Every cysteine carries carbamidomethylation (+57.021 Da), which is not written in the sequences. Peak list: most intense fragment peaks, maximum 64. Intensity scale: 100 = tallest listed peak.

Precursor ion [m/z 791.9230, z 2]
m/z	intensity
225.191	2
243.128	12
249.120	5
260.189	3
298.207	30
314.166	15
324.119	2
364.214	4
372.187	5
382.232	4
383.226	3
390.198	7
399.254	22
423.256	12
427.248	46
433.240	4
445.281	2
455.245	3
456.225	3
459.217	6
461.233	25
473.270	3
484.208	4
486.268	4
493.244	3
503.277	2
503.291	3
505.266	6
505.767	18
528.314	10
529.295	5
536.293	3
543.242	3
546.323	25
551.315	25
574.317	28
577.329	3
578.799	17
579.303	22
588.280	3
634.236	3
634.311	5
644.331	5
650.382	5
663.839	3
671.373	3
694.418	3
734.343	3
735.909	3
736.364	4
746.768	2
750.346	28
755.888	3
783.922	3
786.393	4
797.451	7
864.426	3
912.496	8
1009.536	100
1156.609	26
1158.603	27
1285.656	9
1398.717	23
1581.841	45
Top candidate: LALEFPDFVQYIK [99%]
Formula: C78H115N15O20
Error: -8.1 ppm
Residues the ladder does not order: L1-A2, Y11-K13
Marked peaks: 1009.54 -> y8; 427.25 -> b4; 298.21 -> b3; 574.32 -> b5; 1156.61 -> y9; 546.32 -> a5; 551.32 -> y4; 461.23 -> internal-ALEF; 1398.72 -> y11; 399.25 -> a4; 579.30 -> y9 2+ M+1; 578.80 -> y9 2+; 314.17 -> internal-ALE; 423.26 -> y3; 1285.66 -> y10; 390.20 -> internal-LEF; 797.45 -> y6; 505.27 -> y8 2+; 459.22 -> internal-PDFV; 634.31 -> y10-H2O 2+; 372.19 -> internal-LEF-H2O; 650.38 -> y5; 786.39 -> b7; 671.37 -> b6

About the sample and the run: Protease used: trypsin.